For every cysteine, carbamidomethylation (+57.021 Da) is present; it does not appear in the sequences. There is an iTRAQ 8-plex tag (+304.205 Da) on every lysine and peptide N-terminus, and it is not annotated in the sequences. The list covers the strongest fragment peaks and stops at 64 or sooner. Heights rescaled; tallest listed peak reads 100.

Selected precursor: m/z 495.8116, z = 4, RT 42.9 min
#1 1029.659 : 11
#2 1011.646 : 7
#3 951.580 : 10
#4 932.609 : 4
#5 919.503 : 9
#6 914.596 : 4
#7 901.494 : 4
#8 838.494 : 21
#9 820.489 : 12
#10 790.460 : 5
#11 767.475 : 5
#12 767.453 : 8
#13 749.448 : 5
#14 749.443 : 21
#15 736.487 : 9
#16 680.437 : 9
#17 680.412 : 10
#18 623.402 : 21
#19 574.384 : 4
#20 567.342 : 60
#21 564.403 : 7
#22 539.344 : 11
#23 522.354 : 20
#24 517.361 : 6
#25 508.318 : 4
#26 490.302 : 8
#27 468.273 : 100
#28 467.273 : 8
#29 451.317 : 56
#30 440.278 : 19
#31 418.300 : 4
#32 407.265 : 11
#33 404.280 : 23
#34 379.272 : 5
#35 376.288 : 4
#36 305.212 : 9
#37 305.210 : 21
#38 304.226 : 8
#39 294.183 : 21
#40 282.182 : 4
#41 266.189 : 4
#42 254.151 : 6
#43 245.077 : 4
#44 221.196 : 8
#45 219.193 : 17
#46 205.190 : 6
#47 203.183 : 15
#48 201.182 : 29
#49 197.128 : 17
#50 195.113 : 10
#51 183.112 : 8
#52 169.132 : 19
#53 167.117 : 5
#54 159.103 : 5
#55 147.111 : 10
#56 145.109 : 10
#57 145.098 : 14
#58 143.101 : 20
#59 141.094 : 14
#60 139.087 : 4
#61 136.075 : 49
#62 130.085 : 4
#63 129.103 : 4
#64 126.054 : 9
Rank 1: YVISAIPPVLTAK
Reliability: 99%
Elemental formula: C80[13C]14H158N20[15N]2O23
Precursor error: -5.4 ppm
Share of listed intensity explained: 60%
Cleavages seen: 10 of 12
Protein: Amine oxidase [flavin-containing] A (Maoa, Q64133)
Protein positions: 268-280
Protein's organism: Mus musculus
Order not shown by the fragments: I3-S4, P8-V9
Fragment matches:
#1 1029.659 : 11 y7+
#2 1011.646 : 7 y7-H2O+
#3 951.580 : 10 b6+
#4 932.609 : 4 y6+
#5 919.503 : 9 n/a
#6 914.596 : 4 y6-H2O+
#7 901.494 : 4 n/a
#8 838.494 : 21 b5+
#9 820.489 : 12 b5-H2O+
#10 790.460 : 5 n/a
#11 767.475 : 5 n/a
#12 767.453 : 8 b4+
#13 749.448 : 5 b4-H2O+
#14 749.443 : 21 n/a
#15 736.487 : 9 y4+
#16 680.437 : 9 n/a
#17 680.412 : 10 n/a
#18 623.402 : 21 y3+
#19 574.384 : 4 n/a
#20 567.342 : 60 b2+
#21 564.403 : 7 n/a
#22 539.344 : 11 a2+
#23 522.354 : 20 y2+
#24 517.361 : 6 n/a
#25 508.318 : 4 n/a
#26 490.302 : 8 n/a
#27 468.273 : 100 b1+
#28 467.273 : 8 n/a
#29 451.317 : 56 y1+
#30 440.278 : 19 a1+
#31 418.300 : 4 n/a
#32 407.265 : 11 internal IPPV
#33 404.280 : 23 n/a
#34 379.272 : 5 n/a
#35 376.288 : 4 n/a
#36 305.212 : 9 cleaved tag
#37 305.210 : 21 n/a
#38 304.226 : 8 n/a
#39 294.183 : 21 internal PPV
#40 282.182 : 4 internal AIP
#41 266.189 : 4 n/a
#42 254.151 : 6 n/a
#43 245.077 : 4 n/a
#44 221.196 : 8 n/a
#45 219.193 : 17 n/a
#46 205.190 : 6 n/a
#47 203.183 : 15 n/a
#48 201.182 : 29 n/a
#49 197.128 : 17 internal PV
#50 195.113 : 10 internal PP
#51 183.112 : 8 n/a
#52 169.132 : 19 internal PV-CO
#53 167.117 : 5 internal PP-CO
#54 159.103 : 5 n/a
#55 147.111 : 10 n/a
#56 145.109 : 10 n/a
#57 145.098 : 14 n/a
#58 143.101 : 20 n/a
#59 141.094 : 14 n/a
#60 139.087 : 4 n/a
#61 136.075 : 49 imm Y
#62 130.085 : 4 n/a
#63 129.103 : 4 n/a
#64 126.054 : 9 n/a

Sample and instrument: Sample species: Mus musculus. An isogenic pair of normal and Ras-transformed NIH-3T3 mouse fibroblasts was used to test how three chemically different Hsp90 inhibitors (geldanamycin, PU-H71, pochoxime A) change the proteome, and whether transformed cells are more sensitive. Cells were treated at IC25 doses or with DMSO for 24 h, and the eight conditions were multiplexed with iTRAQ 8-plex in three biological experiments, each fractionated before LC-MS/MS. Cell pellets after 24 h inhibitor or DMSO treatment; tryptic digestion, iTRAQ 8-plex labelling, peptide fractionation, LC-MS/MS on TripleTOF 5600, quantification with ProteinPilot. The sample: material: cultured fibroblast cells; time: 24 h treatment; medium: DMEM with 10% fetal bovine serum; mixed in run: normal NIH-3T3 and Ras-transformed NIH-3T3 cells treated with vehicle (DMSO), geldanamycin, PU-H71 or pochoxime A. Digestion enzyme: trypsin. Spectra were acquired on TripleTOF 5600.